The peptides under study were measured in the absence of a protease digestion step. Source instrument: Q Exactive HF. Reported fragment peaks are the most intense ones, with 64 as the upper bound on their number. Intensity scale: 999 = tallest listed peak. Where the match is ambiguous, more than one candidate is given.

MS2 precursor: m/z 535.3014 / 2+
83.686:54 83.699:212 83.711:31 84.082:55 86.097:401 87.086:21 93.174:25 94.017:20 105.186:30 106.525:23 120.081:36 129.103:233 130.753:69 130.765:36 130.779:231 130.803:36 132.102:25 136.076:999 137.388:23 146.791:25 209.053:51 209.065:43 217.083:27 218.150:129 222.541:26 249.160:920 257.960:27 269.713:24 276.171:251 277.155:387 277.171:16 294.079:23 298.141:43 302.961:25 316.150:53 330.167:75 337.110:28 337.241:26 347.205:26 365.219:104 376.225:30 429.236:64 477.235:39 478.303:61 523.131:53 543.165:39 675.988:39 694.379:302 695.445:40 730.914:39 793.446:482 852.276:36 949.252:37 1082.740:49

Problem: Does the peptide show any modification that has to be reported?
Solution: No.

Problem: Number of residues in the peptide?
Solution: Length: 9 residues.

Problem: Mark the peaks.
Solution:
ion	m/z
y2 +KA	218.150
y3 +F	365.219
y4 +I	478.303
y6 +SE	694.379
y7 +V	793.446
b2 +YL	277.155
b3 +V	376.225
a2	249.160
int SE	217.083
int FK	276.171
int VSE-H2O	298.141
int VSE	316.150
int SEI	330.167
int LVSE	429.236
int SEIF	477.235
imm(K-NH3)	84.082
imm(L/I)	86.097
imm(F)	120.081
imm(Y)	136.076

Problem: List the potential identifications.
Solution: YLVSEIFKA
Confidence: 99%
Not ruled out: nothing close

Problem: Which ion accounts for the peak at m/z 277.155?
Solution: The peak at m/z 277.155 is assigned to b2, which represents the first 2 residues (YL), charge 1+.

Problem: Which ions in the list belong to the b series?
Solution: b2 and b3.

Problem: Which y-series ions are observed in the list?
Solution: y2, y3, y4, y6 and y7.

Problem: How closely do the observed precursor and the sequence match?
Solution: That is an error of +2.5 ppm, since the calculated m/z is 535.3001.